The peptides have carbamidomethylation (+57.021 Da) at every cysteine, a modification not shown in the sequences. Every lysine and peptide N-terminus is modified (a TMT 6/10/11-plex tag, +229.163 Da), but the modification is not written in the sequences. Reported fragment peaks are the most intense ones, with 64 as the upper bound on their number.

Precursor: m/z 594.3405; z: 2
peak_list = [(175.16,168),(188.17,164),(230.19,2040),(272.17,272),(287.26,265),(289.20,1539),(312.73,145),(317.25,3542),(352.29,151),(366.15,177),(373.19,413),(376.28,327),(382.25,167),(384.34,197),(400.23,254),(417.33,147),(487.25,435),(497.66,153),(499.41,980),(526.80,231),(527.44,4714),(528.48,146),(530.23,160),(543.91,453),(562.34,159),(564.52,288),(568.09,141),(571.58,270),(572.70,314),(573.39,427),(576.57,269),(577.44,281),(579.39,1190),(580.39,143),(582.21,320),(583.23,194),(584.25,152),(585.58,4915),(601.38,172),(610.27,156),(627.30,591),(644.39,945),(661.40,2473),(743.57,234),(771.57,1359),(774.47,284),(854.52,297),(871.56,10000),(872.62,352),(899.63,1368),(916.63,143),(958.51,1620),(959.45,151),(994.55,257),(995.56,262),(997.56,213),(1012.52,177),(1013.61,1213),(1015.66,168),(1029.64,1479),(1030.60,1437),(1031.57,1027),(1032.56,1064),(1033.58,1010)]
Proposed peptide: SPLPFQNR
Estimated probability: 99%
Modified residues: only the fixed ones; Calculated mass: 1186.6661 Da; Cleavages seen: 6 of 7; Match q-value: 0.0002; Protein's organism: Homo sapiens; Neutral mass: 1186.666 Da; Stretches of unproven order: P4-F5
Interpreted peaks: 871.56 y7, 585.58 precursor-H2O²⁺, 527.44 b3, 317.25 b1, 661.40 y5, 289.20 y2, 899.63 b6, 771.57 b5, 1013.61 b7, 499.41 a3, 644.39 y5-NH3, 872.62 y7 M+1, 854.52 y7-NH3, 774.47 y6, 272.17 y2-NH3, 995.56 b7-H2O, 400.23 y3-NH3, 743.57 a5, 175.16 y1, 417.33 y3, 528.48 b3 M+1

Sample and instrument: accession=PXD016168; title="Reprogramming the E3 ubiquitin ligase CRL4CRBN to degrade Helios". Organism: Homo sapiens. Experimental condition: run type: fraction series; strain: Jurkat; material: cells; health: T-cell acute lymphoblastic leukemia cell line; time: 4 hours; tmt channels: vehicle (DMSO) x3, ALV1 1 µM, ALV2 1 µM; fraction: 22. The peptides come from proteins digested with trypsin. Instrument and fragmentation method: Orbitrap Fusion Lumos, CID. MS2 resolution: low (0.5 m/z tolerance).